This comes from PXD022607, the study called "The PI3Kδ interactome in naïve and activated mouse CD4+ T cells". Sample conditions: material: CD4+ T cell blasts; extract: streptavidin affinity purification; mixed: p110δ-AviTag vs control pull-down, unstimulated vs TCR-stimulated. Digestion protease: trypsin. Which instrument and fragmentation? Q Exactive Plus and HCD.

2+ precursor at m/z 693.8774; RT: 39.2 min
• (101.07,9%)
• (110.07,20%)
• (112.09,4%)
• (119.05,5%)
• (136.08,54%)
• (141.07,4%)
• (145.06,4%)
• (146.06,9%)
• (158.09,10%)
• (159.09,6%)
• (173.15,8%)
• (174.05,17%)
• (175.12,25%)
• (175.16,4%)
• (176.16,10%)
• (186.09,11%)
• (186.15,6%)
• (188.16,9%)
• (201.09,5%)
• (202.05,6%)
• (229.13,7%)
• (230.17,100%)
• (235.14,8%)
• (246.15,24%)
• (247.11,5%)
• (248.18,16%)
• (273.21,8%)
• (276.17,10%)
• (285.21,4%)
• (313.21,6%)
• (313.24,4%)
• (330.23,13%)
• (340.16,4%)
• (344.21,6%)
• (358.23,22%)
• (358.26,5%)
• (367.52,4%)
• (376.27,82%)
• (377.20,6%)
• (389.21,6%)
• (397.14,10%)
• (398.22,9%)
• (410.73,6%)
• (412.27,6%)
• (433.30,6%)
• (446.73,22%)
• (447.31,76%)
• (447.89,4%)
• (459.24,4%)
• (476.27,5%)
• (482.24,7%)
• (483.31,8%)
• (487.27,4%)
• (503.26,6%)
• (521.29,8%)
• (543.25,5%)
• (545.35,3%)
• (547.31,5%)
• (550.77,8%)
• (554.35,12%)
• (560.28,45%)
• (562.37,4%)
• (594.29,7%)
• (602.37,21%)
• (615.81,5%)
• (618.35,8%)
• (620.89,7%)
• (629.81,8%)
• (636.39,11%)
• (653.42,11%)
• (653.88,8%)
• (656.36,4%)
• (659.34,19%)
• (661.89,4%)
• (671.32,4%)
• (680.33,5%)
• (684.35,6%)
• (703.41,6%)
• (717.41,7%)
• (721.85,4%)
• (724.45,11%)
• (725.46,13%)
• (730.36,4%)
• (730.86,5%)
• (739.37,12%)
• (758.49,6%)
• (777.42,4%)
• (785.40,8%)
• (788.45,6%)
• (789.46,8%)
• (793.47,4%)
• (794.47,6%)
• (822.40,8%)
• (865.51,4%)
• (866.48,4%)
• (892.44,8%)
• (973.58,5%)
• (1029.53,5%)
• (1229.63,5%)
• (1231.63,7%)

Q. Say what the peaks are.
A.
m/z 101.07: imm Q
m/z 136.08: imm Y
m/z 230.17: intact tag
m/z 330.23: a1
m/z 358.23: b1
m/z 358.26: y1-H2O
m/z 376.27: y1
m/z 521.29: b2
m/z 602.37: y3
m/z 656.36: a3
m/z 684.35: b3
m/z 703.41: y4
m/z 785.40: b4
m/z 866.48: y5

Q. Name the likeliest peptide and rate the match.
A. (tmt)-QYYTPEK(tmt) - 0.90

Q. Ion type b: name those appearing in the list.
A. b1, b2, b3 and b4.

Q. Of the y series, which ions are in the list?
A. y1, y3, y4 and y5.

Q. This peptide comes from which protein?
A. SWI/SNF-related matrix-associated actin-dependent regulator of chromatin subfamily A containing DEAD/H box 1 (Smarcad1, Q04692), residues 785 to 791.

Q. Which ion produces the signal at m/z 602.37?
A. For m/z 602.37, the assignment is y3: the last 3 residues (PEK), charge 1+.